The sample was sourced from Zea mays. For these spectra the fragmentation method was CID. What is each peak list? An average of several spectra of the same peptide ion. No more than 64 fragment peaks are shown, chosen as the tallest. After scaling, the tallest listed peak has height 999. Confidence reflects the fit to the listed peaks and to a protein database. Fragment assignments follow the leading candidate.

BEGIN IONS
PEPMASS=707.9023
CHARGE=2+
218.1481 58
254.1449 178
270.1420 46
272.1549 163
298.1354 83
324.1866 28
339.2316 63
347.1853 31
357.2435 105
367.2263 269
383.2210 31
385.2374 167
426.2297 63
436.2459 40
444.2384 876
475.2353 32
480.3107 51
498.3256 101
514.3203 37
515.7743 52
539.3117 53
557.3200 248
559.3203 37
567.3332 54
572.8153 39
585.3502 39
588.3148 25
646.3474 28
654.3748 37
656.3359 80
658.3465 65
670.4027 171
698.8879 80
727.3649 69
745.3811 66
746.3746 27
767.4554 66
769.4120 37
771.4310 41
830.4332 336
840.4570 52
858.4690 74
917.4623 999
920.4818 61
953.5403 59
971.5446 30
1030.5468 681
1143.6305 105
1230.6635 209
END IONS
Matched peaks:
- 218.1481: y2
- 347.1853: y3
- 444.2384: y4
- 557.3200: y5
- 670.4027: y6
- 830.4332: y7
- 917.4623: y8
- 1030.5468: y9
- 515.7743: y9(2+)
- 1143.6305: y10
- 1230.6635: y11
- 272.1549: b3
- 385.2374: b4
- 498.3256: b5
- 585.3502: b6
- 745.3811: b7
- 858.4690: b8
- 971.5446: b9
- 426.2297: y4-H2O
- 539.3117: y5-H2O
- 254.1449: b3-H2O
- 367.2263: b4-H2O
- 480.3107: b5-H2O
- 567.3332: b6-H2O
- 727.3649: b7-H2O
- 840.4570: b8-H2O
- 953.5403: b9-H2O
- 357.2435: a4
- 698.8879: p-H2O(2+)
- 298.1354: PEA internal
- 746.3746: b7 M+1
Top candidate: ALSILSC(cam)LLPEAK (0.99)
Chemical formula: C63H111N15O19S | Explained intensity: 87%